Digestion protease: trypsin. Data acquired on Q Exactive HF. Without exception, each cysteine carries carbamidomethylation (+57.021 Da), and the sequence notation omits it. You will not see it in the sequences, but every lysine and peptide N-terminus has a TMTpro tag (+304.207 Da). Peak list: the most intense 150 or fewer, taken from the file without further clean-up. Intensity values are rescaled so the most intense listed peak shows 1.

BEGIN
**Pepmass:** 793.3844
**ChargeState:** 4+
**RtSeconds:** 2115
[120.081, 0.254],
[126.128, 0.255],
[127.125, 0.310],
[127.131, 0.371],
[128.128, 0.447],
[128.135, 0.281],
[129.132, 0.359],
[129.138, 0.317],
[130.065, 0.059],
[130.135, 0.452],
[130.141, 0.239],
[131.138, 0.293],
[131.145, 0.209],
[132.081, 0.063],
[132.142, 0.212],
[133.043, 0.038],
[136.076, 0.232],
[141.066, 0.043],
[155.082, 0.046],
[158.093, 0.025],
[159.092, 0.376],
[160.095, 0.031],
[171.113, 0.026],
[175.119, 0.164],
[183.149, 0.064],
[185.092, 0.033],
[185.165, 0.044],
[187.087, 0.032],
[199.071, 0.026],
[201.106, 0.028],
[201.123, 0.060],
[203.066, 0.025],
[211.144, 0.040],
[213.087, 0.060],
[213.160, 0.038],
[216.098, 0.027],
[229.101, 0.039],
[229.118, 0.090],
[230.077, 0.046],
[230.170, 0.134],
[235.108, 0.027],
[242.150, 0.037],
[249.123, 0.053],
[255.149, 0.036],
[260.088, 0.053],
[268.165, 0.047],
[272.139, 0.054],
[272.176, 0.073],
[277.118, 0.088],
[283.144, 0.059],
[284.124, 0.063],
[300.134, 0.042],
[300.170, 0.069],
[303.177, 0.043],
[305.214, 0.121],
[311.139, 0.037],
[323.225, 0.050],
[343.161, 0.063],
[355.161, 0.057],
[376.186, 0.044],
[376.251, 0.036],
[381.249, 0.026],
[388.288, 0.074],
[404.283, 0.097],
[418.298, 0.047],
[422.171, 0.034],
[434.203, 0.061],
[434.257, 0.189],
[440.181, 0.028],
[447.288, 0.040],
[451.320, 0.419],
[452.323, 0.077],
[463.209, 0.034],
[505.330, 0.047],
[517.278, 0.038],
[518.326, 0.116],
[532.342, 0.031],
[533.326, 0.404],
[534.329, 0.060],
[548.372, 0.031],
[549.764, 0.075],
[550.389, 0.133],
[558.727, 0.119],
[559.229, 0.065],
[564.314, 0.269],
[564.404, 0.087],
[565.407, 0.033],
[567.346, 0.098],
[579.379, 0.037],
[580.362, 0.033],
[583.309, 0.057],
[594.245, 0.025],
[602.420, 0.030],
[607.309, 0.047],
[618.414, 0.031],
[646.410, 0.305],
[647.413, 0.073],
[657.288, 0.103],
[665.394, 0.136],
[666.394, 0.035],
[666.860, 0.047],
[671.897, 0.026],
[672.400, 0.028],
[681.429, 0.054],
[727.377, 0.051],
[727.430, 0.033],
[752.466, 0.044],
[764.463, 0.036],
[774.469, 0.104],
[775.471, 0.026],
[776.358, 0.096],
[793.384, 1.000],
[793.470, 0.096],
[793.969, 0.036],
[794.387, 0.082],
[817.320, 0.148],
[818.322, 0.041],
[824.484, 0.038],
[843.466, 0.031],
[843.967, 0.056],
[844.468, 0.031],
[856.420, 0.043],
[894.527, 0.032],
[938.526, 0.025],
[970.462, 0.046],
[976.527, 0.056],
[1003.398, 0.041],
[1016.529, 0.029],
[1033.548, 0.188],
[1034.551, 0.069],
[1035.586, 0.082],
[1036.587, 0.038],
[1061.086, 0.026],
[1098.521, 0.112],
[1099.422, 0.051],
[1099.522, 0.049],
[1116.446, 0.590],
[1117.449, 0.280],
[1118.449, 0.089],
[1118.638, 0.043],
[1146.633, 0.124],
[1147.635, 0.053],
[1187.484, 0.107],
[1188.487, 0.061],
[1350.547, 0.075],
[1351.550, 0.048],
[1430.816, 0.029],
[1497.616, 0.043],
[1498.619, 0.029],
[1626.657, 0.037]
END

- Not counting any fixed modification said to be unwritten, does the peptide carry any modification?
  Yes, report oxidation on P16.

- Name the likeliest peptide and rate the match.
  EVIQSDGLWLVEFYAP[Oxidation]WCGHCQR, very likely

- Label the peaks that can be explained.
  175.119 y1
303.177 y2
463.209 y3
657.288 y5
817.320 y6
1003.398 y7
1116.446 y8
558.727 y8^2
1187.484 y9
594.245 y9^2
1350.547 y10
1497.616 y11
1626.657 y12
434.257 b1
533.326 b2
646.410 b3
774.469 b4
976.527 b6
1033.548 b7
1146.633 b8
158.093 y1-NH3
1099.422 y8-NH3
1016.529 b7-NH3
505.330 a2
618.414 a3
1118.638 a8
793.384 prec^4
171.113 int(GL)
185.092 int(AP[Oxidation])
185.165 int(VI-CO)
201.123 int(VE-CO)
203.066 int(SD)
213.160 int(VI)
216.098 int(QS)
229.118 int(VE)
235.108 int(YA)
242.150 int(IQ)
249.123 int(EF-CO)
260.088 int(SDG)
272.139 int(P[Oxidation]W-CO)
272.176 int(LW-CO)
277.118 int(EF)
283.144 int(FY-CO)
300.134 int(P[Oxidation]W)
300.170 int(LW)
311.139 int(FY)
376.186 int(VEF)
422.171 int(EFY-H2O)
440.181 int(EFY)
120.081 immonium F
133.043 immonium C(cam)
136.076 immonium Y
159.092 immonium W
305.214 tag ion
126.128 reporter
127.125 reporter
127.131 reporter
128.128 reporter
128.135 reporter
129.132 reporter
129.138 reporter
130.135 reporter
130.141 reporter
131.138 reporter
131.145 reporter
132.142 reporter
160.095 immonium W iso1
534.329 b2 iso1
559.229 y8^2 iso1
647.413 b3 iso1
775.471 b4 iso1
818.322 y6 iso1
1034.551 b7 iso1
1117.449 y8 iso1
1118.449 y8 iso2
1147.635 b8 iso1
1188.487 y9 iso1
1351.550 y10 iso1
1498.619 y11 iso1

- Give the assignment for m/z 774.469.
  The ion observed at m/z 774.469 is b4. It represents the first 4 residues (EVIQ), charge 1+.